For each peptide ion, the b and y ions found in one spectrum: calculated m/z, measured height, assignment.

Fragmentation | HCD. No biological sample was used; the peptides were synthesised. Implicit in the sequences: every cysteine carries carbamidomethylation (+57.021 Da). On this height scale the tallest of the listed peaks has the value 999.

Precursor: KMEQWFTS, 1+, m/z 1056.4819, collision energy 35
207.098	271	y2
260.143	583	b2
389.185	500	b3
517.244	749	b4
540.245	125	y4
703.323	999	b5
850.392	791	b6
951.439	374	b7

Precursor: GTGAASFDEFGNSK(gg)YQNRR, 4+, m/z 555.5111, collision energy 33
159.076	200	b2
175.119	150	y1
216.098	100	b3
287.135	80	b4
358.172	30	b5
461.901	50	y10^3
489.765	40	y6^2
533.281	110	y7^2
590.302	130	y8^2
592.273	60	b7
618.813	539	y9^2
621.291	30	y14^3
692.347	879	y10^2
756.869	360	y11^2
814.382	999	y12^2
887.916	250	y13^2
931.432	180	y14^2
966.951	40	y15^2

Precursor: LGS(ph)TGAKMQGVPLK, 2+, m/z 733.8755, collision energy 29
147.113	180	y1
171.113	20	b2
260.197	90	y2
338.111	20	b3
357.250	999	y3
456.318	30	y4
486.289	20	y9^2
513.340	70	y5
514.800	20	y10^2
565.324	240	y11^2
641.398	60	y6
648.823	40	y12^2
677.333	20	y13^2
772.439	130	y7
900.534	80	y8
971.571	40	y9
1028.592	100	y10
1110.501	100	b11
1129.640	50	y11

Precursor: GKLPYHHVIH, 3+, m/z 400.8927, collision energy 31
156.077	999	y1
186.124	470	b2
253.148	170	y4^2
269.161	280	y2
299.208	200	b3
321.677	250	y5^2
368.229	120	y3
403.209	150	y6^2
417.224	30	b7^2
451.735	839	y7^2
466.759	20	b8^2
505.288	240	y4
508.277	250	y8^2
559.324	30	b5
642.347	210	y5
696.383	30	b6
805.410	110	y6
833.442	20	b7
902.463	40	y7